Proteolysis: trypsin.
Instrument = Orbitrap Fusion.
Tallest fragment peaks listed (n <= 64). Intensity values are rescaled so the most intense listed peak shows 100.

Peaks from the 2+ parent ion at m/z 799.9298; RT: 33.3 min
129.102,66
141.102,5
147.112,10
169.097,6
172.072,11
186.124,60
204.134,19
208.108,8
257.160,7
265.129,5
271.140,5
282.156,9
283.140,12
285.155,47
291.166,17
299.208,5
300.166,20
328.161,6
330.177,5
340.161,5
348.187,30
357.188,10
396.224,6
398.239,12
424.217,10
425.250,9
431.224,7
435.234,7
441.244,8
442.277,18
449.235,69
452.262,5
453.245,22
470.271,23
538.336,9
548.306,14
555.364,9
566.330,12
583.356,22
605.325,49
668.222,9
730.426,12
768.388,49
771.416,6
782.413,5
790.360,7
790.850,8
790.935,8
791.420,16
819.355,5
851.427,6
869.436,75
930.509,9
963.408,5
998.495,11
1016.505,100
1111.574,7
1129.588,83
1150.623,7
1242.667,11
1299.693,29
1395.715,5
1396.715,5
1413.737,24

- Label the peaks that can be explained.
  y1 = 147.112, y2 = 204.134, y3 = 291.166, y4 = 348.187, y5 = 449.235, y6 = 548.306, y7 = 605.325, y8 = 768.388, y9 = 869.436, y10 = 1016.505, y11 = 1129.588, y12 = 1242.667, y13 = 1299.693, y14 = 1413.737, y15++ = 771.416, b2 = 186.124, b3 = 300.166, b4 = 357.188, b5 = 470.271, b6 = 583.356, b7 = 730.426, b11 = 1150.623, b14 = 1395.715, y1-H2O = 129.102, y4-H2O = 330.177, y5-H2O = 431.224, y9-H2O = 851.427, y10-H2O = 998.495, y11-H2O = 1111.574, y14-NH3 = 1396.715, b2-NH3 = 169.097, b3-H2O = 282.156, b3-NH3 = 283.140, b4-NH3 = 340.161, b5-H2O = 452.262, b5-NH3 = 453.245, b6-NH3 = 566.330, a5 = 442.277, a6 = 555.364, prec-NH3++ = 791.420, int. NG = 172.072, int. NGL = 285.155, int. NGLL = 398.239

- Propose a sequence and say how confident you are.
  GKNGLLFTYGVTGSGK
ID confidence: confident, 99%
Could also be: none

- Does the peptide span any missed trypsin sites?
  missed=1; after K2.